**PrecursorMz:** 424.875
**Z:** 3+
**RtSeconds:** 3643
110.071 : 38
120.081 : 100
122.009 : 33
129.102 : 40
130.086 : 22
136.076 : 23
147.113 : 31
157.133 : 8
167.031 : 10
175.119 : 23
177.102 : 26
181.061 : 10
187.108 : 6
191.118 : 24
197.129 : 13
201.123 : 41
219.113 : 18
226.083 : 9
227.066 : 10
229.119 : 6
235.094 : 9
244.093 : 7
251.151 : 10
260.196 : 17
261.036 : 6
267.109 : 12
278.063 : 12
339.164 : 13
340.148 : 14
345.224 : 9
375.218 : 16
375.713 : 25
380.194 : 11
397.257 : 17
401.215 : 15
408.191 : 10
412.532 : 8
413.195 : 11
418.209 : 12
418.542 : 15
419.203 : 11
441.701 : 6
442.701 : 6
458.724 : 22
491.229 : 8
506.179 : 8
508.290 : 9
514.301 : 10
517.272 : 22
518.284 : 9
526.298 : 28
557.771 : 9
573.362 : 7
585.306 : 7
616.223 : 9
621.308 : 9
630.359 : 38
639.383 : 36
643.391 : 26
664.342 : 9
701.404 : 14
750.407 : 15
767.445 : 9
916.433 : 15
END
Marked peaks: y1 147.113, y2 260.196, y3 397.257, y4 526.298, y5 639.383, y6 767.445, y7 916.433, y7++ 458.724, b2 244.093, b4 506.179, y1-H2O 129.102, y1-NH3 130.086, y4-H2O 508.290, y6-NH3 750.407, y6-H2O++ 375.218, y6-NH3++ 375.713, b2-H2O 226.083, b2-NH3 227.066, b3-H2O 339.164, b3-NH3 340.148, b5-H2O 616.223, prec-NH3+++ 419.203, internal LEH 380.194, Imm-H 110.071
First choice: QDLC(mmts)QLEHIK
Confidence: 0.99
Runners-up: none close
Modifications: methylthio (MMTS) blocking on C4 | Cleavages seen: 8 of 9 | Protein match: Epiplakin 1 (Eppk1, A0A8I6AHY5) | Protein's organism: Rattus norvegicus | Observed mass: 1271.603 Da

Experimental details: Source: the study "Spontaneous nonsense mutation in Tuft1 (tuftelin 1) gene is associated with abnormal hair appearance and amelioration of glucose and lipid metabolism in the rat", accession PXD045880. The origin of the sample is Rattus norvegicus. Digestion was done with trypsin. Instrument and fragmentation method: Orbitrap Exploris 480, HCD.